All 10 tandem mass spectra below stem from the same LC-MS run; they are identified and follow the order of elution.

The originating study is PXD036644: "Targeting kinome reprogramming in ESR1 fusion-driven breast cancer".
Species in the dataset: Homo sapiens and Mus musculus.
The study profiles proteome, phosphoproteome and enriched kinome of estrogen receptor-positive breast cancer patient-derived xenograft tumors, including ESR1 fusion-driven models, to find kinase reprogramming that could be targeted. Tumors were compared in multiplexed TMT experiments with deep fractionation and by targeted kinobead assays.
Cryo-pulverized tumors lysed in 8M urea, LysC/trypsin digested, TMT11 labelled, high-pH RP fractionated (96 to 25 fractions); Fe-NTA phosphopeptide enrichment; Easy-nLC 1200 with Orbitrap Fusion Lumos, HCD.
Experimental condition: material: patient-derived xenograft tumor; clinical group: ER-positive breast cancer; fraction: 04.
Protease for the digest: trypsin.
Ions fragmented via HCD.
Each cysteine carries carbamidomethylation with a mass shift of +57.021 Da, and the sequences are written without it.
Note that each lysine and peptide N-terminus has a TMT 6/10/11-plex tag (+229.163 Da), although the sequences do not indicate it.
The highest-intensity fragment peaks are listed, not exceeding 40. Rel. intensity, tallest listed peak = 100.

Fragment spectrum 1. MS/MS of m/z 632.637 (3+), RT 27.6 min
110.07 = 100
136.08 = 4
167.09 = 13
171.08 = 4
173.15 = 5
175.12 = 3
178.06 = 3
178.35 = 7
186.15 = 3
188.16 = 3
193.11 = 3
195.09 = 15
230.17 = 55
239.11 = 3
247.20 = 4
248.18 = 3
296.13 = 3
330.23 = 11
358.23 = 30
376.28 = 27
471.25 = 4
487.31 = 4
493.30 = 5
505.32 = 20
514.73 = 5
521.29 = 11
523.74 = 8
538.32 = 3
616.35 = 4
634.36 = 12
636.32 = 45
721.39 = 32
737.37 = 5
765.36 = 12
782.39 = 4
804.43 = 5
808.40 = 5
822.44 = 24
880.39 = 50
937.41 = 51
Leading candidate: QYDEDGHTSEEK
Conf.: 0.99
Molecular formula: C74[13C]8H124N18[15N]2O31
Protein: Kinesin light chain 4 (KLC4, Q9NSK0)
Position in protein: 155-166
Order taken from the database: none
Peak identities:
H immonium	110.07
Y immonium	136.08
int GH-CO	167.09
int GH	195.09
intact tag	230.17
int HT	239.11
int GHT	296.13
a1	330.23
b1	358.23
y1	376.28
y6-H2O^2	471.25
y2-H2O	487.31
a2	493.30
y2	505.32
b2	521.29
y3-H2O	616.35
y3	634.36
b3	636.32
y4	721.39
a4	737.37
b4	765.36
y5-H2O	804.43
y5	822.44
b5	880.39
b6	937.41

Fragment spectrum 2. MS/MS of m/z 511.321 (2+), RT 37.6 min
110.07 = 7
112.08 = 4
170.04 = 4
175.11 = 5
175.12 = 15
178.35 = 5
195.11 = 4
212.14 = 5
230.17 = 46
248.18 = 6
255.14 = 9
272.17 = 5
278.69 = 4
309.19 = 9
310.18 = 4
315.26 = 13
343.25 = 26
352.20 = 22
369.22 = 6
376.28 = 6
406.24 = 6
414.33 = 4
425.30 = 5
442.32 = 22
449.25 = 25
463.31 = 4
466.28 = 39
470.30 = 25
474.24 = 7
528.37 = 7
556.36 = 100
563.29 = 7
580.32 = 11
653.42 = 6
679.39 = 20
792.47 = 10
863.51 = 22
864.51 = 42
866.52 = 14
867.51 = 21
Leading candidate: LVNPPPR
Conf.: 0.99
Molecular formula: C44[13C]4H81N12[15N]O11
Protein: Poly(A) polymerase alpha (PAPOLA, P51003)
Position in protein: 621-627
Order taken from the database: none
Peak identities:
y1	175.12
int PP	195.11
intact tag	230.17
y2-NH3	255.14
y2	272.17
a1	315.26
b1	343.25
y3-NH3	352.20
y3	369.22
a2	414.33
b2	442.32
y4-NH3	449.25
y4	466.28
a3	528.37
b3	556.36
y5-NH3	563.29
y5	580.32
b4	653.42
y6	679.39

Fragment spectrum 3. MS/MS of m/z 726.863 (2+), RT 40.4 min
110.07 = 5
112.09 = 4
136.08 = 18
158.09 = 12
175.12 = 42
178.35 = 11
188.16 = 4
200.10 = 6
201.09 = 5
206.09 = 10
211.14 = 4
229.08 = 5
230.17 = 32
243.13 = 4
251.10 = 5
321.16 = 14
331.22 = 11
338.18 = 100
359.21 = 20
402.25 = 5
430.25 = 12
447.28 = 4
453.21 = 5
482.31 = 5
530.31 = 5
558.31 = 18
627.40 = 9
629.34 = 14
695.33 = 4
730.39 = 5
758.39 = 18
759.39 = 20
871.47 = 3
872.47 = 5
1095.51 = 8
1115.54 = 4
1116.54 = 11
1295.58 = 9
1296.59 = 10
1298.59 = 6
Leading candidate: EAQAELEDYR
Conf.: 0.99
Molecular formula: C59[13C]4H98N15[15N]O23
Order taken from the database: none
Peak identities:
R-NH3 immonium	112.09
Y immonium	136.08
y1-NH3	158.09
y1	175.12
int AQ	200.10
int AE	201.09
intact tag	230.17
int EL	243.13
y2-NH3	321.16
a1	331.22
y2	338.18
b1	359.21
a2	402.25
b2	430.25
y3	453.21
a3	530.31
b3	558.31
b4	629.34
y5	695.33
a5	730.39
b5	758.39
b6	871.47
b8	1115.54

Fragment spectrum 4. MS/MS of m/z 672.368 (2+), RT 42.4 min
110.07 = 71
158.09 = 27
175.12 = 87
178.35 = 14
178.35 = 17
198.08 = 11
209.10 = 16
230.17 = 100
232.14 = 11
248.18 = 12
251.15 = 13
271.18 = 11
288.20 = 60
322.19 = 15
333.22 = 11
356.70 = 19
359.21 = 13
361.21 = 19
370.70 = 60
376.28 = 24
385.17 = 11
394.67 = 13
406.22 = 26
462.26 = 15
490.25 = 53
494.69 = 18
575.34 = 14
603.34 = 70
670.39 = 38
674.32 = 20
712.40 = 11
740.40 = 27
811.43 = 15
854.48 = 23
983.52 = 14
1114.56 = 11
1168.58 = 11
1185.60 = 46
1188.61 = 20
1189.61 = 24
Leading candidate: MELHALSTGR
Conf.: 0.99
Molecular formula: C54[13C]4H99N16[15N]O17S
Order taken from the database: L6-T8
Peak identities:
H immonium	110.07
y1-NH3	158.09
y1	175.12
int HA	209.10
intact tag	230.17
y2	232.14
int LH	251.15
int LHA	322.19
a1	333.22
b1	361.21
b5^2	406.22
a2	462.26
b2	490.25
a3	575.34
b3	603.34
a4	712.40
b4	740.40
b5	811.43
y8	854.48
y9	983.52

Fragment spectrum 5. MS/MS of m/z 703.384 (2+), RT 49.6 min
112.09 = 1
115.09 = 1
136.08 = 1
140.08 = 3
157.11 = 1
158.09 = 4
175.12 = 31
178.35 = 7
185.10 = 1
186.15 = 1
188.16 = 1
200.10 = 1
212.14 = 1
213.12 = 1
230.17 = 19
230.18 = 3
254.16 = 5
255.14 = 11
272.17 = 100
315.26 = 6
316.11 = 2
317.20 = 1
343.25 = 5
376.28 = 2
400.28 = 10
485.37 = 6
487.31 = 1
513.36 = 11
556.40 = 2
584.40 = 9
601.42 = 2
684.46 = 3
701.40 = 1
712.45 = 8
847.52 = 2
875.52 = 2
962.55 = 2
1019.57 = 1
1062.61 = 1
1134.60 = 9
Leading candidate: IGLAQYSGDPR
Conf.: 0.99
Molecular formula: C59[13C]4H101N16[15N]O19
Order taken from the database: none
Peak identities:
R-NH3 immonium	112.09
Y immonium	136.08
y1-H2O	157.11
y1-NH3	158.09
y1	175.12
int AQ	200.10
intact tag	230.17
y2-H2O	254.16
y2-NH3	255.14
y2	272.17
a1	315.26
b1	343.25
b2	400.28
a3	485.37
b3	513.36
a4	556.40
b4	584.40
a5	684.46
b5	712.45
a6	847.52
b6	875.52
b7	962.55
b8	1019.57
b9	1134.60

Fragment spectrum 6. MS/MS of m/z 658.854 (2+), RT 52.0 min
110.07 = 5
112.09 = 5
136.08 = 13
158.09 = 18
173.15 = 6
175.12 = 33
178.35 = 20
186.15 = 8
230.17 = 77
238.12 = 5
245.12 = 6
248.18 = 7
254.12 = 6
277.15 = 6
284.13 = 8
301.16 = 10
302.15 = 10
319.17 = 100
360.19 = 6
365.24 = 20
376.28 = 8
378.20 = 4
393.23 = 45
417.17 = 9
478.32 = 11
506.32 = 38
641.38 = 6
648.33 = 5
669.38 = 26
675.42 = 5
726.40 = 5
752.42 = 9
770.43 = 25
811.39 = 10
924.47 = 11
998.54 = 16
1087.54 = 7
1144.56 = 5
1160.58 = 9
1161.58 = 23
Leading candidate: YIYTIDGSR
Conf.: 0.99
Molecular formula: C57[13C]4H94N13[15N]O18
Order taken from the database: I5-D6, G7-S8
Peak identities:
R-NH3 immonium	112.09
Y immonium	136.08
y1-NH3	158.09
y1	175.12
intact tag	230.17
y2-NH3	245.12
int IY	277.15
y3-H2O	301.16
y3-NH3	302.15
y3	319.17
int IYT-H2O	360.19
a1	365.24
int IYT	378.20
b1	393.23
y4-NH3	417.17
a2	478.32
b2	506.32
a3	641.38
y6	648.33
b3	669.38
b4-H2O	752.42
b4	770.43
y7	811.39
y8	924.47
b6	998.54

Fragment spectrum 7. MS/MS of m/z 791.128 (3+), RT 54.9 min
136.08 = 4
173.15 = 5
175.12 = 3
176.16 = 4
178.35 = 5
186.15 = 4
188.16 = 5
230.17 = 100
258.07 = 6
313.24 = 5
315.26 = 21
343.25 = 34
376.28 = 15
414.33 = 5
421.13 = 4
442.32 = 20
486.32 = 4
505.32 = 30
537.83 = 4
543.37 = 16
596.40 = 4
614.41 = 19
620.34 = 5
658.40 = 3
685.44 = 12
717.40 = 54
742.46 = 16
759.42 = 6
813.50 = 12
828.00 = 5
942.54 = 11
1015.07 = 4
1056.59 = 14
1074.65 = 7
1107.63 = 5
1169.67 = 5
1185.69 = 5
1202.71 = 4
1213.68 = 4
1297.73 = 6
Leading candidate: IVTAAGAENIQKPDEK
Conf.: 0.99
Molecular formula: C96[13C]12H182N23[15N]3O32
Protein: Sister chromatid cohesion protein PDS5 homolog A (Pds5a, Q6A026)
Position in protein: 1239-1254
Order taken from the database: none
Peak identities:
intact tag	230.17
a1	315.26
b1	343.25
y1	376.28
a2	414.33
b2	442.32
int QK	486.32
y2	505.32
y5^2	537.83
b3	543.37
b4-H2O	596.40
b4	614.41
y3	620.34
y7^2	658.40
b5	685.44
y4	717.40
b6	742.46
b7	813.50
b12^2	828.00
b8	942.54
y15^2	1015.07
b9	1056.59
y5	1074.65
b10	1169.67
y6-NH3	1185.69
y6	1202.71
b11	1297.73

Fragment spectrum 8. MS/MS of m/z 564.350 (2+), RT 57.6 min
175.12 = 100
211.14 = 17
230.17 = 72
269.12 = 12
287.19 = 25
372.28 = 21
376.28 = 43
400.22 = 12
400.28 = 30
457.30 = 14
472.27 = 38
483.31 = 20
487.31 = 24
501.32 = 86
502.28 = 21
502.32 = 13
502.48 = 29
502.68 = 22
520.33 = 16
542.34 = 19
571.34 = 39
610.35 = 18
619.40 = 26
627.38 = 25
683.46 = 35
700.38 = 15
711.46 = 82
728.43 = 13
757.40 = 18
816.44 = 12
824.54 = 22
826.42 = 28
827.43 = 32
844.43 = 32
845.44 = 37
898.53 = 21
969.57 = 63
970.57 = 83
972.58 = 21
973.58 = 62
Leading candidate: GITPLLER
Conf.: 0.99
Molecular formula: C48[13C]4H91N12[15N]O14
Order taken from the database: P4-L5
Peak identities:
y1	175.12
intact tag	230.17
b1	287.19
a2	372.28
y3-NH3	400.22
b2	400.28
b3-H2O	483.31
b3	501.32
y5-NH3	610.35
y5	627.38
a5	683.46
b5	711.46
y6	728.43
b6	824.54

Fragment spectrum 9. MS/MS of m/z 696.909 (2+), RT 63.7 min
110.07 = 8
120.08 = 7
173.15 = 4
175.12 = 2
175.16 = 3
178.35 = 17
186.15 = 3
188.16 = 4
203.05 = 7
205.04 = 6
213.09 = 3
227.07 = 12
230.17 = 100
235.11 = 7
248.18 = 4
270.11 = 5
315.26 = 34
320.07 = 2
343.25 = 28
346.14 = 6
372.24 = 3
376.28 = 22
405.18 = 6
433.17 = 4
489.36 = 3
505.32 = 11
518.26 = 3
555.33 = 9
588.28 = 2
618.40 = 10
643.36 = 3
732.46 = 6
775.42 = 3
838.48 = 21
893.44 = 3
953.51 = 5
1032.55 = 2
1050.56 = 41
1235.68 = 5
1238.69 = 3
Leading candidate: IPDGYLEK
Conf.: 0.99
Molecular formula: C59[13C]8H107N11[15N]2O18
Order taken from the database: G4-Y5
Peak identities:
int PD	213.09
intact tag	230.17
int PDG	270.11
a1	315.26
b1	343.25
y1	376.28
int PDGY	433.17
y2	505.32
b3	555.33
y3	618.40
b5	775.42
y5	838.48
y6	953.51
y7-H2O	1032.55
y7	1050.56

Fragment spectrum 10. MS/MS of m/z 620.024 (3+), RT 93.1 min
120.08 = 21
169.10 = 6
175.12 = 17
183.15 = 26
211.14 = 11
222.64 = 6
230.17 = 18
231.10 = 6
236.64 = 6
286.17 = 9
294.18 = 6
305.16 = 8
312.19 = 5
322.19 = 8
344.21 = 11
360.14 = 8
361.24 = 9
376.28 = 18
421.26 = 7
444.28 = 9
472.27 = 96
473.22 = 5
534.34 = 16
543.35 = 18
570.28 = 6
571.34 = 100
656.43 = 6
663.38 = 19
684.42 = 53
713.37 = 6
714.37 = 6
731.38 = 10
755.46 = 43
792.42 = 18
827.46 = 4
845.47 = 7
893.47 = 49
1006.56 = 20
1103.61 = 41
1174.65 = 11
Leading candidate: NQVIAPLTEELVFR
Conf.: 0.99
Molecular formula: C82[13C]4H141N20[15N]O24
Order taken from the database: none
Peak identities:
F immonium	120.08
int AP	169.10
y1	175.12
int PL-CO	183.15
int PL	211.14
intact tag	230.17
int TE	231.10
int PLT-H2O	294.18
y2-NH3	305.16
int PLT	312.19
y2	322.19
b1	344.21
int TEE	360.14
y3	421.26
a2	444.28
b2	472.27
int LTEE	473.22
y4	534.34
a3	543.35
int PLTEE	570.28
b3	571.34
a4	656.43
y5	663.38
b4	684.42
b5	755.46
y6	792.42
y7	893.47
y8	1006.56
y9	1103.61
y10	1174.65